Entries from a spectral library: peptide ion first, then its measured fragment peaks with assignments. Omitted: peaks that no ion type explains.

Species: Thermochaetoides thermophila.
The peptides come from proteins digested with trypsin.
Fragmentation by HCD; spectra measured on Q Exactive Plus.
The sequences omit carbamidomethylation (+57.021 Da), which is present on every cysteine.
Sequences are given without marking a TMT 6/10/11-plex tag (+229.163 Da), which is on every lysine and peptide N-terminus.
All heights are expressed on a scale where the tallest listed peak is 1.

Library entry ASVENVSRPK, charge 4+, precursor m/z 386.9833
102.0547,0.123 "imm(E)"
112.0867,0.033 "imm(R-NH3)"
186.1233,0.126 "int NV-CO"
214.1182,0.042 "int NV"
226.0818,0.058 "int EN-H2O"
230.1696,0.332 "cleaved tag"
237.1673,0.097 "y2++"
244.0920,0.038 "int EN"
244.1398,0.046 "int SR"
273.2118,0.119 "a1"
301.2063,0.449 "b1"
315.2177,0.076 "y3++"
358.7335,0.736 "y4++"
360.2434,0.349 "a2"
370.2277,0.268 "b2-H2O"
376.2746,0.186 "y1"
408.2675,0.399 "y5++"
456.7758,0.243 "y6-NH3++"
459.3118,0.485 "a3"
465.2889,1.000 "y6++"
469.2961,0.122 "b3-H2O"
473.3272,0.820 "y2"
487.3065,0.816 "b3"
520.8046,0.247 "y7-H2O++"
521.2993,0.343 "y7-NH3++"
529.8104,0.305 "y7++"
588.3542,0.074 "a4"
612.4018,0.072 "y3-NH3"
616.3493,0.295 "b4"
699.4345,0.149 "y4-NH3"
730.3927,0.147 "b5"
ID confidence: very strong